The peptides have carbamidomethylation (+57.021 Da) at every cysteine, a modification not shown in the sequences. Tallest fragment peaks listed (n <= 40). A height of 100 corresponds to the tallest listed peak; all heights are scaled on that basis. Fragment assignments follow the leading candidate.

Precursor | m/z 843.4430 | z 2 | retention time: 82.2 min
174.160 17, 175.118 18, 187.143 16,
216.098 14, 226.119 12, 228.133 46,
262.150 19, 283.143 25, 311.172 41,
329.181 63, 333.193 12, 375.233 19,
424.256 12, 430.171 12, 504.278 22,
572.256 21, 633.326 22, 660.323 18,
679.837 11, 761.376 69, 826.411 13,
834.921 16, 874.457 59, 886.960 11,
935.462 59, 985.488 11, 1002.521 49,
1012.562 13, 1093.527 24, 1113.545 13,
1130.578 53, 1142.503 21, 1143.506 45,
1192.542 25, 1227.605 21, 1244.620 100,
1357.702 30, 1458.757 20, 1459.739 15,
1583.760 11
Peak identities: y1 = 175.12, internal NT = 216.10, b2 = 228.13, y2 = 262.15, b3-H2O = 311.17, b3 = 329.18, y3 = 375.23, b4-H2O = 424.26, y4 = 504.28, y5 = 633.33, y6 = 761.38, precursor-NH3(2+) = 834.92, y7 = 874.46, y8-NH3 = 985.49, y8 = 1002.52, y9-NH3 = 1113.55, y9 = 1130.58, y10-NH3 = 1227.61, y10 = 1244.62, y11 = 1357.70, y12 = 1458.76
Candidate: INTLNQQIQEELSR, 99%
Chemical formula: C70H120N22O26
Calculated monoisotopic mass: 1684.8744 Da
Error: -1.8 ppm
Bond coverage: 12 of 13
Observed mass: 1684.871 Da
Order taken from the database: I1-N2

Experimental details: The biological source of the sample is Cricetulus griseus. Recorded for this sample: strain: CHO-K1 (monoclonal antibody producing); material: cells; medium: SFM-II; treatment: temperature shift to 31 °C. Digest: trypsin. The measurements used Orbitrap Eclipse as the mass spectrometer and HCD for fragmentation.